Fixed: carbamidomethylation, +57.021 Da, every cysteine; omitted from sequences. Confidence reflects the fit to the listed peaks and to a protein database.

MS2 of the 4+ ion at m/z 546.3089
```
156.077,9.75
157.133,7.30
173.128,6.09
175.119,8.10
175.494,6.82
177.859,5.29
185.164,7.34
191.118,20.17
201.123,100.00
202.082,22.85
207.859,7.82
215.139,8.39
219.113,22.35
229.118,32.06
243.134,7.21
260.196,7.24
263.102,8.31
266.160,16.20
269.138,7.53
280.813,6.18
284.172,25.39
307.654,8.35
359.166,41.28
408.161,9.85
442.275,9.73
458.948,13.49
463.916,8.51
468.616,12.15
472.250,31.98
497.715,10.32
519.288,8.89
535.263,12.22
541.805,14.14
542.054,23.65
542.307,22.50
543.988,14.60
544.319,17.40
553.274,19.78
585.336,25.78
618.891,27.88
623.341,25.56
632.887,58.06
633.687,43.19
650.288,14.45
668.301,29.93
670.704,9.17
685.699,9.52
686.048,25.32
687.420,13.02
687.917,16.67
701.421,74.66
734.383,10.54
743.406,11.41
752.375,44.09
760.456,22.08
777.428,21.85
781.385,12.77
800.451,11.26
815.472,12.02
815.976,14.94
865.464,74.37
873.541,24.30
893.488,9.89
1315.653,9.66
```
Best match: RSDILLSLRPLHIDGPDHK
Confidence in the match: 0.90
Modifications: none; Calculated mass: 2181.2018 Da; Mass error: +2.1 ppm; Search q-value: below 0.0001; From protein: Beta-crystallin B3 (Crybb3, Q9JJU9); Residues: 97-115; Species: Mus musculus; Precursor neutral mass: 2181.206 Da; Stretches of unproven order: R1-D3, L6-L11, G15-D17, H18-K19
Labelled peaks: y2 at 284.172 | y5 at 553.274 | y6 at 668.301 | y7 at 781.385 | b3 at 359.166 | b4 at 472.250 | b5 at 585.336 | b11²⁺ at 632.887 | b12²⁺ at 701.421 | b14²⁺ at 815.472 | b14³⁺ at 543.988 | b17³⁺ at 633.687 | y2-H2O at 266.160 | y5-H2O at 535.263 | y6-H2O at 650.288 | y13-NH3²⁺ at 734.383 | prec-H2O⁴⁺ at 541.805 | prec-NH3⁴⁺ at 542.054 | prec-NH3⁴⁺ M+1 at 542.307 | b14³⁺ M+1 at 544.319 | b14²⁺ M+1 at 815.976

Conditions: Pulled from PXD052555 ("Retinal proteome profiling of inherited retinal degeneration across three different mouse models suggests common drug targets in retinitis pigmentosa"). The sample was sourced from Mus musculus. Sample details: material: retina; genotype: Pde6b rd10 homozygous; health: retinitis pigmentosa model; time: postnatal day 38; setting: dark rearing to postnatal day 28, then cyclic light rearing for 9 days; sex: male. Proteolysis was carried out with trypsin. Data were collected with HCD fragmentation on Q Exactive.